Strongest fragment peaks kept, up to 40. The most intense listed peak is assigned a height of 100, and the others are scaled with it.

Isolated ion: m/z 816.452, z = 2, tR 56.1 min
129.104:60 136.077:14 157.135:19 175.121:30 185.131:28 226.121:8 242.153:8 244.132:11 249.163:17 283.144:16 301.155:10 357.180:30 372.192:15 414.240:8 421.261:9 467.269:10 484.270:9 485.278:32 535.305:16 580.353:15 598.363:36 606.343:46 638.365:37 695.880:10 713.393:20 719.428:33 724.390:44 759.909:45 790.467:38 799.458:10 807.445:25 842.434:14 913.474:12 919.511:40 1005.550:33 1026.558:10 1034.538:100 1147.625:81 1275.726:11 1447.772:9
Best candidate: IAGDKLDEAIANFVR (high)
PTMs: none; Chemical formula: C72H118N20O23; Calculated mass: 1630.8679 Da; Matched intensity: 84%; Measured neutral mass: 1630.889 Da; Residues whose order the peaks leave open: F13-V14
Peak assignments: 175.121 -> y1; 421.261 -> y3; 535.305 -> y4; 606.343 -> y5; 719.428 -> y6; 790.467 -> y7; 919.511 -> y8; 1034.538 -> y9; 1147.625 -> y10; 1275.726 -> y11; 638.365 -> y11^2; 695.880 -> y12^2; 1447.772 -> y13; 724.390 -> y13^2; 759.909 -> y14^2; 185.131 -> b2; 242.153 -> b3; 357.180 -> b4; 485.278 -> b5; 598.363 -> b6; 713.393 -> b7; 842.434 -> b8; 913.474 -> b9; 1026.558 -> b10; 467.269 -> b5-18; 580.353 -> b6-18; 157.135 -> a2; 807.445 -> prec-18^2; 244.132 -> int DK; 301.155 -> int GDK; 372.192 -> int AGDK; 414.240 -> int GDKL

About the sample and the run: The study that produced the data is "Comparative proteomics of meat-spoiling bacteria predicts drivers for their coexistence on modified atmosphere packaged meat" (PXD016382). Recorded for this sample: material: bacterial cells; medium: meat simulation medium; time: exponential growth phase. For digestion, trypsin was used. Instrument: Q Exactive HF-X, HCD.